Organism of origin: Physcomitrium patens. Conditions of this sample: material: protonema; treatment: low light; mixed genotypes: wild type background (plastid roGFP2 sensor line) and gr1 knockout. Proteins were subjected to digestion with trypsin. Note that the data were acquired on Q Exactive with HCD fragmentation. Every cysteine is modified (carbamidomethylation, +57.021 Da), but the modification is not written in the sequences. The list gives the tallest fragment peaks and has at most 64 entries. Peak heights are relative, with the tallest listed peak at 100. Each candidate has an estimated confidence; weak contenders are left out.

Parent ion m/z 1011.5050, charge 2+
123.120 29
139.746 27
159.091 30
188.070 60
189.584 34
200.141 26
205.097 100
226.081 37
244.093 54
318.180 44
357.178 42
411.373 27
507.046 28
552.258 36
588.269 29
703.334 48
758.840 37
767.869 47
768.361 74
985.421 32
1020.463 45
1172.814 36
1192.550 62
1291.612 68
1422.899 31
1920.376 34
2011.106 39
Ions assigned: 205.10 y1, 1291.61 b13, 1192.55 b12, 244.09 NE internal, 703.33 b14++, 767.87 b15++, 1020.46 b10, 318.18 y2, 758.84 b15-H2O++, 226.08 NE-H2O internal, 552.26 b11-H2O++, 159.09 immonium W, 588.27 b12-NH3++, 200.14 a2
Best hit: NIIHGSDGPETAVNEIGLW
How sure: highly likely, 90%
Calculated mass: 2020.9854 Da
Explained intensity: 57%
Cleavages seen: 7 of 18
Order not fixed by the main ion series: N1-E10, T11-A12, I16-G17